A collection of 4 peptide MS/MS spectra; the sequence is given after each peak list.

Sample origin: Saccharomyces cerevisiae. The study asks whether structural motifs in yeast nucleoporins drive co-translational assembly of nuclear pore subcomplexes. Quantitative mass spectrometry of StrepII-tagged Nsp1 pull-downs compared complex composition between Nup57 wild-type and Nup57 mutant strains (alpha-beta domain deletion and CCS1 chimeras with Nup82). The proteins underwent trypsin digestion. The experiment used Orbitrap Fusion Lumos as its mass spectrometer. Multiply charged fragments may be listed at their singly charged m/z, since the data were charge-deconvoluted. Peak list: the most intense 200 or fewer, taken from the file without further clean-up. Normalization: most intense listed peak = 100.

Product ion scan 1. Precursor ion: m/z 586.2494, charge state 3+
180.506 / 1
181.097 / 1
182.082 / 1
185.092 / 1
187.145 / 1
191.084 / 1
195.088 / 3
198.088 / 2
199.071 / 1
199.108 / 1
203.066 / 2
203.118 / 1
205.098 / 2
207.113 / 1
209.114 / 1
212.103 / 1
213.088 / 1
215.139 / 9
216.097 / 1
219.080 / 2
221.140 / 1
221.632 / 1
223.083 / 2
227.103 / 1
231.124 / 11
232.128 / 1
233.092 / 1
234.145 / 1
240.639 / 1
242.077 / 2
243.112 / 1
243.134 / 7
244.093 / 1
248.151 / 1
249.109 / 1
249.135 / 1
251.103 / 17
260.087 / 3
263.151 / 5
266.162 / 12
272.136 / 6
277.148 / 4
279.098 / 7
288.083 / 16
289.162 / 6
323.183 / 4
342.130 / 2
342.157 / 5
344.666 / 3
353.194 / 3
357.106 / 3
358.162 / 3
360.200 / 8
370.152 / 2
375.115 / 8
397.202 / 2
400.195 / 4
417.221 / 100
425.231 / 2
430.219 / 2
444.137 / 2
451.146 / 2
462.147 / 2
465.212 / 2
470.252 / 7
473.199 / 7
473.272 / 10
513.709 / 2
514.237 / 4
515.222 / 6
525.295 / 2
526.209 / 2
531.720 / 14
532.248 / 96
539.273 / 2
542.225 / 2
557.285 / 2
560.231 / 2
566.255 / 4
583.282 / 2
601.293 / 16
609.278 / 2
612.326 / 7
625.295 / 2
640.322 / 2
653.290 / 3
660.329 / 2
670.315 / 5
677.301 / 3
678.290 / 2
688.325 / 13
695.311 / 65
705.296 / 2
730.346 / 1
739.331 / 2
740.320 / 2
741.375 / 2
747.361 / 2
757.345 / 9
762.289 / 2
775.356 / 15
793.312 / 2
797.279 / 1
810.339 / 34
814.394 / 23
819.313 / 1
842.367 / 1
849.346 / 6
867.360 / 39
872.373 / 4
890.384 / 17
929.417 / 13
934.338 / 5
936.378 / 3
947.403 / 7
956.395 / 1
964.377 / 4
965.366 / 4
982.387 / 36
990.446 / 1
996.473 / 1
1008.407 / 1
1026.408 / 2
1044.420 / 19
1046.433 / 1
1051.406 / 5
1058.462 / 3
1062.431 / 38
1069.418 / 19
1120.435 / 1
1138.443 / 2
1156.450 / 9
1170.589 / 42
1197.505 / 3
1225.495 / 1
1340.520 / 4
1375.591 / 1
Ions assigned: 289.162 [y2] | 360.200 [y3] | 417.221 [y4] | 209.114 [y4 2+] | 532.248 [y5] | 695.311 [y6] | 810.339 [y7] | 867.360 [y8] | 982.387 [y9] | 1069.418 [y10] | 1156.450 [y11] | 266.162 [b2] | 323.183 [b3] | 470.252 [b4] | 601.293 [b5] | 688.325 [b6] | 344.666 [b6 2+] | 775.356 [b7] | 890.384 [b8] | 947.403 [b9] | 1062.431 [b10] | 531.720 [b10 2+] | 1225.495 [b11] | 1340.520 [b12] | 272.136 [y2-NH3] | 400.195 [y4-NH3] | 514.237 [y5-H2O] | 515.222 [y5-NH3] | 677.301 [y6-H2O] | 678.290 [y6-NH3] | 793.312 [y7-NH3] | 849.346 [y8-H2O] | 964.377 [y9-H2O] | 965.366 [y9-NH3] | 1051.406 [y10-H2O] | 526.209 [y10-H2O 2+] | 1138.443 [y11-H2O] | 248.151 [b2-H2O] | 249.135 [b2-NH3] | 583.282 [b5-H2O] | 670.315 [b6-H2O] | 757.345 [b7-H2O] | 872.373 [b8-H2O] | 1044.420 [b10-H2O] | 660.329 [a6] | 747.361 [a7] | 1197.505 [a11] | 191.084 [internal MS-CO] | 195.088 [internal HG] | 203.066 [internal SN[Deamidated]] | 205.098 [internal GF] | 219.080 [internal MS] | 242.077 [internal SN[Deamidated]G-H2O] | 244.093 [internal DGA] | 251.103 [internal DY-CO] | 260.087 [internal SN[Deamidated]G] | 279.098 [internal DY] | 288.083 [internal N[Deamidated]GD] | 342.157 [internal HGF] | 375.115 [internal SN[Deamidated]GD] | 451.146 [internal N[Deamidated]GDY] | 473.199 [internal HGFM]
Sequences that fit:
#1 KHGFMSSN[Deamidated]GDYDGANR - 99%
Measured neutral mass: 1755.726 Da
Order not shown by the fragments: K1-H2, N15-R16

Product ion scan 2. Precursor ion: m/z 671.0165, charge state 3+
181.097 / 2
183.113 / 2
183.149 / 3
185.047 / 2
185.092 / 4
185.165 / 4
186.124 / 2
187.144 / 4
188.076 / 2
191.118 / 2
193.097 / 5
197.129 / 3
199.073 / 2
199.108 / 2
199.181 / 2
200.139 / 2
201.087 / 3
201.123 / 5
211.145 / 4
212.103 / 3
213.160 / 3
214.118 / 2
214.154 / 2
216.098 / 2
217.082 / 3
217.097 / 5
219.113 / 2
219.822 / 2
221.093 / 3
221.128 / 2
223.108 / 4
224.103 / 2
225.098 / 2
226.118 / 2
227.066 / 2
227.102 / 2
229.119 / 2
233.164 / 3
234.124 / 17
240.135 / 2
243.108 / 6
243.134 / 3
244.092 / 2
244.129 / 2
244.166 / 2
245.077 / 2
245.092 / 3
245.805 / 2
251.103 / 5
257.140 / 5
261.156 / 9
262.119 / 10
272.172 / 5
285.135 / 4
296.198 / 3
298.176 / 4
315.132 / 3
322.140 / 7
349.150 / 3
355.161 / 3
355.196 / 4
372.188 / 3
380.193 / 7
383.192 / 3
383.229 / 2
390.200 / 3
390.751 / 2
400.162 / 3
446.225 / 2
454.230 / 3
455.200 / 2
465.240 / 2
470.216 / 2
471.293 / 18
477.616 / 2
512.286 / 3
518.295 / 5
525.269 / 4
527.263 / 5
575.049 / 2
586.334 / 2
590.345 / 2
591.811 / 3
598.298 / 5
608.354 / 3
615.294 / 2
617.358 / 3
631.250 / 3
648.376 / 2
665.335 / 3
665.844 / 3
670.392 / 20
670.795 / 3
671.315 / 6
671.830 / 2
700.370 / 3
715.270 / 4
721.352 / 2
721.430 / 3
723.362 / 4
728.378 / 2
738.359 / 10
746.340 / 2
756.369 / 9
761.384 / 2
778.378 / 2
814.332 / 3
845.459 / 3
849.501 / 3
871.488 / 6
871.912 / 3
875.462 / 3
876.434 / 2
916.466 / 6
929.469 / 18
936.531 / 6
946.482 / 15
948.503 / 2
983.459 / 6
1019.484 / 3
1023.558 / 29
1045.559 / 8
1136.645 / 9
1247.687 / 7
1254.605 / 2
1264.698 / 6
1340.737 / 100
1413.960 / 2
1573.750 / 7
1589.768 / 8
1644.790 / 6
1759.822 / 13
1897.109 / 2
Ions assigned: 261.156 [y2] | 471.293 [y4] | 608.354 [y5] | 721.430 [y6] | 849.501 [y8] | 936.531 [y9] | 1023.558 [y10] | 512.286 [y10 2+] | 1136.645 [y11] | 1264.698 [y12] | 875.462 [y17 2+] | 262.119 [b2] | 244.129 [y2-NH3] | 1247.687 [y12-NH3] | 245.092 [b2-NH3] | 631.250 [b6-NH3] | 234.124 [a2] | 665.335 [parent-NH3 3+] | 216.098 [internal SGA] | 349.150 [internal FNS] | 372.188 [internal SQGV]
Sequences that fit:
#1 NFNSQGVQISSGALHPLNK - 99%
Measured neutral mass: 2010.028 Da
Order not shown by the fragments: N1-F2, N3-V7, G12-A13, P16-L17, N18-K19

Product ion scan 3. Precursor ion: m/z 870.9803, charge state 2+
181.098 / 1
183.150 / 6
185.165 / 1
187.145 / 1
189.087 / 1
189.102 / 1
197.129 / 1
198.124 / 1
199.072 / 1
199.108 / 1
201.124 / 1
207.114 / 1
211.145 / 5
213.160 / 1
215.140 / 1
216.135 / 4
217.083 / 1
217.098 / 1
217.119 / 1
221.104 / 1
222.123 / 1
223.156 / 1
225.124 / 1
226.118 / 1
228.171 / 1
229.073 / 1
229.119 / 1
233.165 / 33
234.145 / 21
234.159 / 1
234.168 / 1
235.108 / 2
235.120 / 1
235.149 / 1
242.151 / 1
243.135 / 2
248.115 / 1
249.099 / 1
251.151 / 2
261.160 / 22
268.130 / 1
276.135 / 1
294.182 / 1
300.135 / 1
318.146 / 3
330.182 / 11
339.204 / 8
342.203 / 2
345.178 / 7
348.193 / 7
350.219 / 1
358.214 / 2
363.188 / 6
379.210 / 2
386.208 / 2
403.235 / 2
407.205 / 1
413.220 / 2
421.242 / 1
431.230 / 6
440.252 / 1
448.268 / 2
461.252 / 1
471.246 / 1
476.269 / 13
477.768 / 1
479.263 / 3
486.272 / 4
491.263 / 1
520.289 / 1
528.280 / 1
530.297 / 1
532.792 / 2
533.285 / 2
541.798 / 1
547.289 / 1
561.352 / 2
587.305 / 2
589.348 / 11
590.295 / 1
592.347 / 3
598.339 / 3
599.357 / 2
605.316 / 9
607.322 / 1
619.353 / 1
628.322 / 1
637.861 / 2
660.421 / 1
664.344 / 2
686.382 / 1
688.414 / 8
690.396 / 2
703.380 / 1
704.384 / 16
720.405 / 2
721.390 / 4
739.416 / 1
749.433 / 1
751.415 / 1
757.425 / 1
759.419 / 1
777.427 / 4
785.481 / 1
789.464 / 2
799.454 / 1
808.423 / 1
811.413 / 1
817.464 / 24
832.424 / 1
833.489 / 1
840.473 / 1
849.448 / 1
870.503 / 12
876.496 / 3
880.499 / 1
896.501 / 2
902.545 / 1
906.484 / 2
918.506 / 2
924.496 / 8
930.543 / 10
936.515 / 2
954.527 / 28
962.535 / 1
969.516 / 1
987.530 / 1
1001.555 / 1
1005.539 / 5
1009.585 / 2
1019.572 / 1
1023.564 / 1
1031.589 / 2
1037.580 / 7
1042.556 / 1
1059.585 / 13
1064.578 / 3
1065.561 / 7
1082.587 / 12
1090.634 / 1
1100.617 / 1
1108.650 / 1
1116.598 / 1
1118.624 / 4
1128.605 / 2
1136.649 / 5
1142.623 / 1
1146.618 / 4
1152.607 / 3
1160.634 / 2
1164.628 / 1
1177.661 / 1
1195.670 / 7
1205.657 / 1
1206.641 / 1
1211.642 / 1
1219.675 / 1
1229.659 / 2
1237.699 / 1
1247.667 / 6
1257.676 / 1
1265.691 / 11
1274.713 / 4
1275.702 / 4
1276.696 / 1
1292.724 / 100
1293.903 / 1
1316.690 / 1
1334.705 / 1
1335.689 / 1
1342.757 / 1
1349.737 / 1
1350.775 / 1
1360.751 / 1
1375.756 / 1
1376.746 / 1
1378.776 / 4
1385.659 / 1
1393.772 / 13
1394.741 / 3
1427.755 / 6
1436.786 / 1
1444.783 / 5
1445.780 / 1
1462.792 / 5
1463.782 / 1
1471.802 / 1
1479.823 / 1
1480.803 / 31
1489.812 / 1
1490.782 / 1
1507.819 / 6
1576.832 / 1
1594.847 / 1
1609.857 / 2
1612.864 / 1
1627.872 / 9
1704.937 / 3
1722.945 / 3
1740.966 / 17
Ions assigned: 234.145 [y2] | 363.188 [y3] | 476.269 [y4] | 605.316 [y5] | 704.384 [y6] | 817.464 [y7] | 954.527 [y8] | 477.768 [y8 2+] | 1082.587 [y9] | 541.798 [y9 2+] | 1195.670 [y10] | 598.339 [y10 2+] | 1292.724 [y11] | 1393.772 [y12] | 1480.803 [y13] | 1627.872 [y14] | 261.160 [b2] | 348.193 [b3] | 924.496 [b8] | 1037.580 [b9] | 1136.649 [b10] | 1265.691 [b11] | 1378.776 [b12] | 1507.819 [b13] | 1594.847 [b14] | 216.135 [y2-H2O] | 217.119 [y2-NH3] | 345.178 [y3-H2O] | 587.305 [y5-H2O] | 799.454 [y7-H2O] | 936.515 [y8-H2O] | 1064.578 [y9-H2O] | 1065.561 [y9-NH3] | 532.792 [y9-H2O 2+] | 533.285 [y9-NH3 2+] | 1177.661 [y10-H2O] | 1274.713 [y11-H2O] | 637.861 [y11-H2O 2+] | 1375.756 [y12-H2O] | 1462.792 [y13-H2O] | 1609.857 [y14-H2O] | 330.182 [b3-H2O] | 431.230 [b4-H2O] | 528.280 [b5-H2O] | 906.484 [b8-H2O] | 1019.572 [b9-H2O] | 1489.812 [b13-H2O] | 1490.782 [b13-NH3] | 1576.832 [b14-H2O] | 233.165 [a2] | 896.501 [a8] | 1009.585 [a9] | 1108.650 [a10] | 1237.699 [a11] | 1350.775 [a12] | 1479.823 [a13] | 1740.966 [parent] | 181.098 [internal TP-H2O] | 183.150 [internal PL-CO] | 185.165 [internal IV-CO] | 189.087 [internal ST] | 199.072 [internal ES-H2O] | 199.108 [internal TP] | 201.124 [internal VE-CO] | 207.114 [internal FS-CO] | 211.145 [internal PL] | 213.160 [internal IV] | 215.140 [internal EL-CO] | 217.083 [internal ES] | 217.098 [internal FS-H2O] | 223.156 [internal HI-CO] | 225.124 [internal EL-H2O] | 229.119 [internal VE] | 235.108 [internal FS] | 242.151 [internal LQ] | 243.135 [internal EL] | 251.151 [internal HI] | 339.204 [internal PLQ] | 342.203 [internal IVE] | 350.219 [internal HIV] | 379.210 [internal LQH] | 440.252 [internal TPLQ] | 471.246 [internal VELE] | 479.263 [internal HIVE] | 589.348 [internal PLQHI] | 688.414 [internal PLQHIV] | 234.168 [a2 isotope]
Sequences that fit:
#1 IFSTPLQHIVELESK - 99%
Measured neutral mass: 1739.946 Da
Order not shown by the fragments: none

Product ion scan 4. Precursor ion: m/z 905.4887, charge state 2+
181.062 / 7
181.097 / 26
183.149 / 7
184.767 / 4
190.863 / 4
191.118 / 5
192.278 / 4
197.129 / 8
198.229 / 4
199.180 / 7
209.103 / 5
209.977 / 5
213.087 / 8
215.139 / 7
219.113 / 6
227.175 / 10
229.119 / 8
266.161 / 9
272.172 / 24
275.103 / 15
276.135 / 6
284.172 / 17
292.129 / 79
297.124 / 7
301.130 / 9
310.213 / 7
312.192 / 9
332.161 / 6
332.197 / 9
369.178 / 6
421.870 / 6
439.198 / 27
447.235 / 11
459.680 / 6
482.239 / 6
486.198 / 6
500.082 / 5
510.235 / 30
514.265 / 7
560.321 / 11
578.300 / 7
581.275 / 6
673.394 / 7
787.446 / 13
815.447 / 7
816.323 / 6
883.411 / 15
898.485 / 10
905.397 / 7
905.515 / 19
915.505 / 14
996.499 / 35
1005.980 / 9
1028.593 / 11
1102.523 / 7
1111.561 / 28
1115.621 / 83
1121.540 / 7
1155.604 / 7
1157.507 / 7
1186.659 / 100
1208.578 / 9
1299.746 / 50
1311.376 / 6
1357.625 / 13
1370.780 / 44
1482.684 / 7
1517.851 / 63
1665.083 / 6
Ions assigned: 284.172 [y2] | 447.235 [y3] | 560.321 [y4] | 787.446 [y6] | 915.505 [y7] | 1028.593 [y8] | 1115.621 [y9] | 1186.659 [y10] | 1299.746 [y11] | 1370.780 [y12] | 1517.851 [y13] | 292.129 [b2] | 439.198 [b3] | 510.235 [b4] | 266.161 [y2-H2O] | 898.485 [y7-NH3] | 275.103 [b2-NH3] | 482.239 [a4] | 191.118 [internal FA-CO] | 199.180 [internal LL-CO] | 219.113 [internal FA] | 227.175 [internal LL] | 276.135 [internal QF] | 301.130 [internal YH] | 332.197 [internal FAL]
Sequences that fit:
#1 YQFALASLQNLLYHK selected as M+1 - 99%
Measured neutral mass: 1808.963 Da (M+1 peak)
Order not shown by the fragments: Y1-Q2, N10-L11, H14-K15